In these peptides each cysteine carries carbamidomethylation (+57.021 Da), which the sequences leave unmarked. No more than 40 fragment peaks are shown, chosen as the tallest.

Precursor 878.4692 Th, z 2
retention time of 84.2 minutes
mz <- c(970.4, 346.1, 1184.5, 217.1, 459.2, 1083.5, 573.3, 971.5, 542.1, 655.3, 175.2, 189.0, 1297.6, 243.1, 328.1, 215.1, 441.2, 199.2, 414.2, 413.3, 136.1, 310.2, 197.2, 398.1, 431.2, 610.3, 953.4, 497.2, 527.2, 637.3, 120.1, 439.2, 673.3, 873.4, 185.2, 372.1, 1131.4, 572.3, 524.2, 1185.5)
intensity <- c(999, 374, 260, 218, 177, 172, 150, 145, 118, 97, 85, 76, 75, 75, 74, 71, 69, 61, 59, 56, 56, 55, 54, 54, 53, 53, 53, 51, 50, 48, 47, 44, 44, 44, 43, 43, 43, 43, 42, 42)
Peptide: SEELLTLPANDVLWR - high, 99%
Modified residues: none | Error: +2.0 ppm | Share of listed intensity explained: 77% | Cleavages seen: 9 of 14 | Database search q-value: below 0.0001 | Observed mass: 1754.924 Da | Residues the ladder does not order: S1-E2, A9-D11, V12-W14
Interpreted peaks: 175.2 -> y1, 189.0 -> a2, 217.1 -> b2, 328.1 -> b3-H2O, 346.1 -> b3, 431.2 -> a4, 441.2 -> b4-H2O, 459.2 -> b4, 542.1 -> y9^2+, 572.3 -> b5, 573.3 -> y4, 655.3 -> b6-H2O, 673.3 -> b6, 873.4 -> y7, 953.4 -> y8-NH3, 970.4 -> y8, 971.5 -> y8 iso1, 1083.5 -> y9, 1184.5 -> y10, 1185.5 -> y10 iso1, 1297.6 -> y11

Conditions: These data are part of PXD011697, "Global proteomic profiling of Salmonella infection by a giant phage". Sample species: Salmonella phage SPN3US. enzyme=trypsin. MS/MS acquired on Orbitrap Fusion Lumos. Fragment masses are of low resolution, good to about 0.5 m/z.